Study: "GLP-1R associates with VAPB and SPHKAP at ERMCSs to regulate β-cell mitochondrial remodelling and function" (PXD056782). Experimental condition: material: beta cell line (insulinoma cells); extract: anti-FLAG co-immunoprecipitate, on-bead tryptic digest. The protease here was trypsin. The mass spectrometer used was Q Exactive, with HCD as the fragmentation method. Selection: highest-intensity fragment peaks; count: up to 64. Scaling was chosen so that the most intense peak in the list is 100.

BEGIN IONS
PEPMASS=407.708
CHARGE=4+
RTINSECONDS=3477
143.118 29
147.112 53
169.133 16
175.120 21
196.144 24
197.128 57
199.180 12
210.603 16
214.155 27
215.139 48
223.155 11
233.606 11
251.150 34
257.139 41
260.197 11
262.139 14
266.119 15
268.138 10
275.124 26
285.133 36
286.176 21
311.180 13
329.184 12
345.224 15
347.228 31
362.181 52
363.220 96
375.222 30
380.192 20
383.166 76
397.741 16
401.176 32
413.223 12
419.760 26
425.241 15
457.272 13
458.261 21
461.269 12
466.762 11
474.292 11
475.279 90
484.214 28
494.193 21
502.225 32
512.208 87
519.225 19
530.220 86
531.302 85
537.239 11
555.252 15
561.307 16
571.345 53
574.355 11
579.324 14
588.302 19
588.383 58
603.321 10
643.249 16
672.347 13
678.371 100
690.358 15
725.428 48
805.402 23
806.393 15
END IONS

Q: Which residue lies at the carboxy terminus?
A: The residue is lysine (K).

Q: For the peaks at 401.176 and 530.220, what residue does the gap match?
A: A residue mass of 129.043, that of glutamate (E), matches the observed gap of 129.044.

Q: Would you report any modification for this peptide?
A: None.

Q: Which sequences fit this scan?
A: {"ERDEMEIHLQSLK": "99%"}

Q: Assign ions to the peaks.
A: 147.112 [y1] | 260.197 [y2] | 347.228 [y3] | 725.428 [y6] | 363.220 [y6²⁺] | 419.760 [y7²⁺] | 401.176 [b3] | 530.220 [b4] | 457.272 [y4-H2O] | 458.261 [y4-NH3] | 571.345 [y5-NH3] | 286.176 [y5-NH3²⁺] | 268.138 [b2-H2O] | 383.166 [b3-H2O] | 512.208 [b4-H2O] | 643.249 [b5-H2O] | 502.225 [a4] | 223.155 [int(IH-CO)] | 251.150 [int(IH)] | 329.184 [int(LQS)] | 362.181 [int(EIH-H2O)] | 380.192 [int(EIH)]